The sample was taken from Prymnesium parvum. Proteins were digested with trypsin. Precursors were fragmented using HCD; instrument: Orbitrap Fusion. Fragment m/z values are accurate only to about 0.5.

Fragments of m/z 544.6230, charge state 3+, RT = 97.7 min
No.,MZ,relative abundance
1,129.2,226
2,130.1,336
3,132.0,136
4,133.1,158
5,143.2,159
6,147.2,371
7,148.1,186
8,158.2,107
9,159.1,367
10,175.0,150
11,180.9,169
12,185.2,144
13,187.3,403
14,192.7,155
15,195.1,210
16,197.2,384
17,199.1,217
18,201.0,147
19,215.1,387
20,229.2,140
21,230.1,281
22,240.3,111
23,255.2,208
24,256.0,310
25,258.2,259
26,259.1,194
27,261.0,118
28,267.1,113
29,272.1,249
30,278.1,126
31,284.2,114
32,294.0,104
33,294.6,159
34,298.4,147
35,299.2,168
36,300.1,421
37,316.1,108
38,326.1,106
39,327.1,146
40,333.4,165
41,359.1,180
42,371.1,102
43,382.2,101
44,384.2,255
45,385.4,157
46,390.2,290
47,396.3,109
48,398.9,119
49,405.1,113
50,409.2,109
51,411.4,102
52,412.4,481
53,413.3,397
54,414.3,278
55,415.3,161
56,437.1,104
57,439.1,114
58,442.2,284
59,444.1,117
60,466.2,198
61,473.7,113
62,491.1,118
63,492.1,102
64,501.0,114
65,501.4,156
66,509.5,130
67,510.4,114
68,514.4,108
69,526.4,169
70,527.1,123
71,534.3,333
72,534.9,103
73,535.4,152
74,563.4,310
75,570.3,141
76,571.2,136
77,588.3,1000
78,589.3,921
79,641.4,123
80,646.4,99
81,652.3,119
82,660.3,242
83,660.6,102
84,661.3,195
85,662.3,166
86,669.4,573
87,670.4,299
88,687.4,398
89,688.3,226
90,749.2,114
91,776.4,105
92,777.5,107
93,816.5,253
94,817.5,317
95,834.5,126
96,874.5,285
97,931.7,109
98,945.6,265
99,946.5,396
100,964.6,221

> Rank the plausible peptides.
KLGIPC(+57.02)FEVPTGWK (confidence 0.99)

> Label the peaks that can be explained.
- 129.2: y1-H2O
- 130.1: y1-NH3
- 147.2: y1
- 159.1: immonium W
- 255.2: b5(2+)
- 299.2: b3
- 333.4: y2
- 390.2: y3
- 412.4: b4
- 509.5: b5
- 570.3: y5-H2O
- 588.3: y5
- 641.4: a6 or b12-H2O(2+)
- 669.4: b6
- 687.4: y6
- 688.3: y6 isotope
- 816.5: y7 or b7
- 945.6: b8

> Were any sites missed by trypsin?
1 missed: after K1.

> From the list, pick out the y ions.
y1, y2, y3, y5 and y6.

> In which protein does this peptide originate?
phosphoglucomutase (alpha-D-glucose-1,6-bisphosphate-dependent) (AB1Y20_004914, A0AB34J0L0), residues 379 to 392.